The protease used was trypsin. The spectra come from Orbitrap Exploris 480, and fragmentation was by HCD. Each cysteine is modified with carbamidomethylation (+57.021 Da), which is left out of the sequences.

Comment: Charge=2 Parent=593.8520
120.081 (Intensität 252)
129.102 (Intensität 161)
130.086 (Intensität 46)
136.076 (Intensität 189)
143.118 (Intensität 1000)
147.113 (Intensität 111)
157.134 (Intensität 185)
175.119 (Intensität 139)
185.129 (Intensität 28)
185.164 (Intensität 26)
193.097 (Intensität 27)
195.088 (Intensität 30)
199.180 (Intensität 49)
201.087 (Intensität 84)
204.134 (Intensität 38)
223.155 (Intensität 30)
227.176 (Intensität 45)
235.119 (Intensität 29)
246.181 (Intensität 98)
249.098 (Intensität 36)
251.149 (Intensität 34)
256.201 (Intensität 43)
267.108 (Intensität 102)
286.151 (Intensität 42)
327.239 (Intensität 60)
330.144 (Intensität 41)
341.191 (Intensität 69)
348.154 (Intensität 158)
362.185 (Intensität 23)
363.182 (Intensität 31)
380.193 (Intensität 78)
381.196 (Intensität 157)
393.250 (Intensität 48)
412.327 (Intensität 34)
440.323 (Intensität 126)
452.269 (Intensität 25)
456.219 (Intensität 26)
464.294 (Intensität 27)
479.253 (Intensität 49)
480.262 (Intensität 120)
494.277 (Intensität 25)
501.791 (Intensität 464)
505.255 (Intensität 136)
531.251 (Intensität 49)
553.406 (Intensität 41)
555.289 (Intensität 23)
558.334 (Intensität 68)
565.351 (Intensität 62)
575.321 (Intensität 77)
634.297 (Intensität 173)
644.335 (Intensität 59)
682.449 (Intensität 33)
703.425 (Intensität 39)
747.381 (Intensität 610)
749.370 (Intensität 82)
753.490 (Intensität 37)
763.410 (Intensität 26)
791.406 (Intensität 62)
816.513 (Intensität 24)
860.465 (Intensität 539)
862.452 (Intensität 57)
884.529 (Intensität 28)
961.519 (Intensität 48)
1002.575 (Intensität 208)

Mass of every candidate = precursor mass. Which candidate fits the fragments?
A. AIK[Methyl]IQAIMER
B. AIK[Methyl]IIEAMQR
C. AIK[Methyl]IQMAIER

B.

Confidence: 0.90
Assignments: 175.12 is y1, 505.26 is y4, 634.30 is y5, 747.38 is y6, 860.47 is y7, 1002.58 is y8, 501.79 is y8++, 558.33 is y9++, 185.13 is b2, 327.24 is b3, 440.32 is b4, 553.41 is b5, 682.45 is b6, 753.49 is b7, 884.53 is b8, 286.15 is y2-NH3, 157.13 is a2, 412.33 is a4, 199.18 is int(II-CO), 201.09 is int(EA), 227.18 is int(II), 256.20 is int(IK[Methyl])